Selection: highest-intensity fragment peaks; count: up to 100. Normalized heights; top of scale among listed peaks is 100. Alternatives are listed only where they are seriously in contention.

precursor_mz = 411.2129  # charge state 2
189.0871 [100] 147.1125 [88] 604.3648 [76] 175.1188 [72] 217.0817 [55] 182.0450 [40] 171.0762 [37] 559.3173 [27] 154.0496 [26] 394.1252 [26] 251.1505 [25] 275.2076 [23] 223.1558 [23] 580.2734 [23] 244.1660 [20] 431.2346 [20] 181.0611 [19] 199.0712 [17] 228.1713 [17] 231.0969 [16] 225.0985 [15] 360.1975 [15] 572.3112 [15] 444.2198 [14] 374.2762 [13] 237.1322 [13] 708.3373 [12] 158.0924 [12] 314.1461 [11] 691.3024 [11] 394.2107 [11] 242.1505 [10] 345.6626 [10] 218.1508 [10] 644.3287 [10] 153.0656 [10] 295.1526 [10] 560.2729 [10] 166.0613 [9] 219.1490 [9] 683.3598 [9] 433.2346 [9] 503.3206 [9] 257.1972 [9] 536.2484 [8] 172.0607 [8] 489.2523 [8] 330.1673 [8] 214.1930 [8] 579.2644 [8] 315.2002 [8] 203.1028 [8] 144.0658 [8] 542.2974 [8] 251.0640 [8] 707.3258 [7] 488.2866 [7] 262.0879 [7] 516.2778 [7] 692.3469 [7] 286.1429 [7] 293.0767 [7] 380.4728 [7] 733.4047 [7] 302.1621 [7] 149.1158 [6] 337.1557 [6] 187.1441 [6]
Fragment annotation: 147.1125 = y1, 218.1508 = y2, 242.1505 = b2, 345.6626 = y6-H2O++, 433.2346 = y4, 516.2778 = y5-CH4SO, 580.2734 = y5, 691.3024 = y6-NH3, 708.3373 = y6
Sequences that fit:
1) IQM(+15.99)SQAK 90%
Modified residues: oxidation on M3
Formula: C33H60N10O12S
Error: -0.1 ppm
Share of listed intensity explained: 15%
Bonds covered: 5 of 6
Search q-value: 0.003
Observed mass: 820.411 Da
Residues whose order the peaks leave open: S4-Q5

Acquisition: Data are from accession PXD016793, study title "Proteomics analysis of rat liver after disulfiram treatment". Biological source: Rattus norvegicus. Sample conditions: strain: Sprague-Dawley; material: liver; treatment: none (standard diet alone); dose: 0 mg/kg body weight; medium: standard diet; time: 12 weeks. Digest: trypsin. Setup: Q Exactive, HCD.